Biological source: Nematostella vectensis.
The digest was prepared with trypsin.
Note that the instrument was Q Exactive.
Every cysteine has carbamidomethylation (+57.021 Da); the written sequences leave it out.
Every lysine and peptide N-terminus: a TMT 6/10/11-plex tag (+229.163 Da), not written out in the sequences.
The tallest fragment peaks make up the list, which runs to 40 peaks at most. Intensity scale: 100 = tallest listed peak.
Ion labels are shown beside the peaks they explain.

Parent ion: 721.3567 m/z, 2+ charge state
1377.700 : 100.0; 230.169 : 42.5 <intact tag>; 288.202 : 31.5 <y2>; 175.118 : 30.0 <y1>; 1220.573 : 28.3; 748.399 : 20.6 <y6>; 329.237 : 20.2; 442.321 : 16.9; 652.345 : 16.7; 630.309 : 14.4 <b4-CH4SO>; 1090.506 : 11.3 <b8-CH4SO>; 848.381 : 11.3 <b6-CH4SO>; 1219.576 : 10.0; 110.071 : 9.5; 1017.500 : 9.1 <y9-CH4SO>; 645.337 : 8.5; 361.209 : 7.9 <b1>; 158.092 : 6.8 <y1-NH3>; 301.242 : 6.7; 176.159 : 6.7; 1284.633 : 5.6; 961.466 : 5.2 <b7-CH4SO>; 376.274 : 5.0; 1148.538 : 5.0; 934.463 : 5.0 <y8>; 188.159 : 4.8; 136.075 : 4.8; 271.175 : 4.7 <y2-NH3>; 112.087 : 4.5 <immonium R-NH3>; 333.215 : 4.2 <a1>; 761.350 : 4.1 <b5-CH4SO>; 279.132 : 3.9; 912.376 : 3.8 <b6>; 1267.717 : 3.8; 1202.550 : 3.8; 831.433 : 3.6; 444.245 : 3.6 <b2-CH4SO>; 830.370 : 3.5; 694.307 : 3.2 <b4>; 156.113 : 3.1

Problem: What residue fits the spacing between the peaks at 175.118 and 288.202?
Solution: Peak-to-peak difference 113.084; matches leucine or isoleucine (L/I), residue mass 113.084.

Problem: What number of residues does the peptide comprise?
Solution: Length: 10 residues.

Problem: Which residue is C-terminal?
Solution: Arginine, i.e. R.

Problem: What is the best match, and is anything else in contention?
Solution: MM(+15.99)ADMSIELR - 95%